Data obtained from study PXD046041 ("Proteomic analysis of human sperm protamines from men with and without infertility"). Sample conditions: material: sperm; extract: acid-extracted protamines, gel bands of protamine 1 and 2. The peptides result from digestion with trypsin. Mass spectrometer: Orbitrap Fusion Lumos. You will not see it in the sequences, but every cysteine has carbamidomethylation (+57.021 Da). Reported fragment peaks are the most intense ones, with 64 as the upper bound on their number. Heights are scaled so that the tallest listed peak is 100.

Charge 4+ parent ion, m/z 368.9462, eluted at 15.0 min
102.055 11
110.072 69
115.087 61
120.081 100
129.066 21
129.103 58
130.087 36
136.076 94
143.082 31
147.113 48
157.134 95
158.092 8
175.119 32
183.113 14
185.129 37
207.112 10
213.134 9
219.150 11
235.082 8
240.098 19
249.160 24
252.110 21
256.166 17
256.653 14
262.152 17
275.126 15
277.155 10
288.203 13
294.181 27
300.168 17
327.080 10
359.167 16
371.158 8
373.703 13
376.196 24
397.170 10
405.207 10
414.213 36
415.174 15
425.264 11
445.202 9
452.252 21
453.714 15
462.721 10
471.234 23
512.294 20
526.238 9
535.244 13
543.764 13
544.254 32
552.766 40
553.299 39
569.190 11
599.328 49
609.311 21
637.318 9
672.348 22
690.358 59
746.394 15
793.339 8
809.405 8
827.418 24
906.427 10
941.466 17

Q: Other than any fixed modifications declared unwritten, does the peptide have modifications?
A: Modifications to report: none.

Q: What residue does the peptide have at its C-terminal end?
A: It is lysine (K).

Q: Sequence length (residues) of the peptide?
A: Residue count: 13.

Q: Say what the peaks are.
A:
147.113	y1
294.181	y2
452.252	y4
553.299	y5
277.155	y5²⁺
690.358	y6
827.418	y7
414.213	y7²⁺
941.466	y8
471.234	y8²⁺
552.766	y9²⁺
609.311	y10²⁺
185.129	b2
256.166	b3
129.103	y1-H2O
130.087	y1-NH3
672.348	y6-H2O
809.405	y7-H2O
405.207	y7-H2O²⁺
462.721	y8-NH3²⁺
543.764	y9-H2O²⁺
544.254	y9-NH3²⁺
157.134	a2
115.087	int(AA-CO)
143.082	int(AA)
252.110	int(NH)
275.126	int(HH)
415.174	int(YNH)
110.072	imm. H
120.081	imm. F
136.076	imm. Y

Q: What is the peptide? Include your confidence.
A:
1. LAALYNHHTGTFK - near certain